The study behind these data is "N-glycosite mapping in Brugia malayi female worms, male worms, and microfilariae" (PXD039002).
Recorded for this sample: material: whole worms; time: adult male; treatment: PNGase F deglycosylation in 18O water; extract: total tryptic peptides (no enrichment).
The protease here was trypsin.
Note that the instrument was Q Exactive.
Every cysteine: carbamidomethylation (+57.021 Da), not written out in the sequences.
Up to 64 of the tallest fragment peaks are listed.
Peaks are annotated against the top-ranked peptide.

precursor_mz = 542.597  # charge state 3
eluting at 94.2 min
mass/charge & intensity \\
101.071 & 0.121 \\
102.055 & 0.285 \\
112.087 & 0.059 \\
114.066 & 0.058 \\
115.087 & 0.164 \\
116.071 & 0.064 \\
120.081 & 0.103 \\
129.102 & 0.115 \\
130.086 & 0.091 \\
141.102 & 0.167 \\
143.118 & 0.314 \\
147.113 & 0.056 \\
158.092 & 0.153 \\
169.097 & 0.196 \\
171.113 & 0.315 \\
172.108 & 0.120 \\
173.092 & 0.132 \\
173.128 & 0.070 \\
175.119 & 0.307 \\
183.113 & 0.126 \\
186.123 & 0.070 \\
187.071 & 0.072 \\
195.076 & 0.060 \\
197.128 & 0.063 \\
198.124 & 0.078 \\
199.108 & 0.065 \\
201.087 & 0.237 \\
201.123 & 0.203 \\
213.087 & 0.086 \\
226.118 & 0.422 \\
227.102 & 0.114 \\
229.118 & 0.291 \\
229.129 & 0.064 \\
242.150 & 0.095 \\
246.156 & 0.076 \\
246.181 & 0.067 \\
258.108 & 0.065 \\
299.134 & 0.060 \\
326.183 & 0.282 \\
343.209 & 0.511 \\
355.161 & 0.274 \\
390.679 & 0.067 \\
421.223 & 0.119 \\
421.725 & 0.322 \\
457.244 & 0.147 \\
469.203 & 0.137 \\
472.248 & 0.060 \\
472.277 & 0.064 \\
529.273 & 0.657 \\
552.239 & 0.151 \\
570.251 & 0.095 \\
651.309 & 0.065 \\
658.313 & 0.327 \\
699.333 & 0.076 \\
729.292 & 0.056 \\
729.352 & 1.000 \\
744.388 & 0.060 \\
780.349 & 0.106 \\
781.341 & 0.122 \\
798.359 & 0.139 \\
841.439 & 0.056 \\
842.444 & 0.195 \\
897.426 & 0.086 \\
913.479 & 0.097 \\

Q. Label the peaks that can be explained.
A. 175.119: y1, 246.156: y2, 343.209: y3, 172.108: y3(2+), 472.248: y4, 529.273: y5, 658.313: y6, 729.352: y7, 699.333: y13(2+), 229.118: b2, 798.359: b7, 897.426: b8, 158.092: y1-NH3, 229.129: y2-NH3, 326.183: y3-NH3, 780.349: b7-H2O, 781.341: b7-NH3, 201.123: a2, 141.102: int(PA-CO), 143.118: int(VA-CO), 169.097: int(PA), 171.113: int(VA), 173.092: int(AE-CO), 187.071: int(EG), 198.124: int(PQ-CO), 199.108: int(EP-CO), 201.087: int(AE), 213.087: int(DP), 226.118: int(PQ), 227.102: int(EP), 258.108: int(QE), 355.161: int(PQE), 469.203: int(PQEN), 570.251: int(PQENT), 101.071: immonium Q, 102.055: immonium E, 112.087: immonium R-NH3

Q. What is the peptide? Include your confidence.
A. IDPQENTVAEGEPAR, confident

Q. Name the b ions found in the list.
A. b2, b7 and b8.